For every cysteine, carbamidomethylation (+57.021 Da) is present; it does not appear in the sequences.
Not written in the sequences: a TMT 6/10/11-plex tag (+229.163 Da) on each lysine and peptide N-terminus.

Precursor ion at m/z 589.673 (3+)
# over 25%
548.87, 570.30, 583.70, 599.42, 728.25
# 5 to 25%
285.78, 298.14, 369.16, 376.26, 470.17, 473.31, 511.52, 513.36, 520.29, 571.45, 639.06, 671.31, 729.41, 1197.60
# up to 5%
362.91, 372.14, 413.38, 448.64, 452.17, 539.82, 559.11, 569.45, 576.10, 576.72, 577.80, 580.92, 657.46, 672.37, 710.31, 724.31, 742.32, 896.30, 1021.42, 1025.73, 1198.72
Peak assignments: y1 +K (376.26), y2 +P (473.31), y3 +P (570.30), y3 2+ (285.78), y4 +T (671.31), y5 +A (742.32), y8 2+ +PAE (520.29), b2 +AA (372.14), b5 +PST (657.46), b6 +A (728.25), b7 2+ +P (413.38), b8 2+ +A (448.64), b9 2+ +E (513.36), b10 2+ +A (548.87), b11 +T (1197.60), b11 2+ (599.42), y5-H2O (724.31), y8-H2O 2+ (511.52), b6-H2O (710.31), b10-H2O 2+ (539.82), b12-H2O 2+ (639.06), p-H2O 3+ (583.70), y3 iso1 (571.45), y4 iso1 (672.37), b6 iso1 (729.41), b11 iso1 (1198.72)
Ranked matches: {"AAPSTAPAEATPPK": "99%"}
Mods: only the fixed ones
Formula: C73[13C]8H133N17[15N]2O24
Theoretical neutral mass: 1765.9980 Da
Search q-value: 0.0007
Taxon: Homo sapiens
Precursor neutral mass: 1765.997 Da
Stretches of unproven order: A1-A2, P3-T5

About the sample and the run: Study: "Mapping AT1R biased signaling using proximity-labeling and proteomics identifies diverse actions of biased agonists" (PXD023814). Organism of origin: Homo sapiens. Recorded for this sample: material: cells (streptavidin-enriched proximity-labeled proteins); genotype: doxycycline-inducible AT1R-APEX overexpression; extract: biotin-streptavidin enrichment; method: TMT multiplexed labeling, Orbitrap. Enzyme: trypsin. Fragmentation by CID. MS2 resolution: low (0.5 m/z tolerance).